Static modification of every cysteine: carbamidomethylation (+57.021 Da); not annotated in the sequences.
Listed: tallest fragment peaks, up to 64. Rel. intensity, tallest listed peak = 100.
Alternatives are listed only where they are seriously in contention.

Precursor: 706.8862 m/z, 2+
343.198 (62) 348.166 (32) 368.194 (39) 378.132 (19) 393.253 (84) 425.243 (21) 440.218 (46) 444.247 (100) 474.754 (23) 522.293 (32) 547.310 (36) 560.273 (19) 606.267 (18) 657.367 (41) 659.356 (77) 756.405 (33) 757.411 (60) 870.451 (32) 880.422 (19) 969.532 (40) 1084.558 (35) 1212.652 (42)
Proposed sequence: TVKDVNPHEFVK (secure)
Formula: C64H101N17O19; Mass error: +8.4 ppm; Intensity explained: 63%; Bond coverage: 8 of 11; Protein's organism: Hordeum vulgare; Order taken from the database: T1-V2, F10-K12
Peak identities: internal-VKD at 343.198 | y(3) at 393.253 | b(4) at 444.247 | y(4) at 522.293 | b(6) at 657.367 | y(5) at 659.356 | y(6) at 756.405 | y(7) at 870.451 | y(8) at 969.532 | y(9) at 1084.558 | y(10) at 1212.652

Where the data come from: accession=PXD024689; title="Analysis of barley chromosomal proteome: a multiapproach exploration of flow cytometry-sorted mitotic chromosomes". The sample derives from Hordeum vulgare. The sample: strain: Morex. Peptides were produced with trypsin as the protease. The instrument in this experiment was maXis.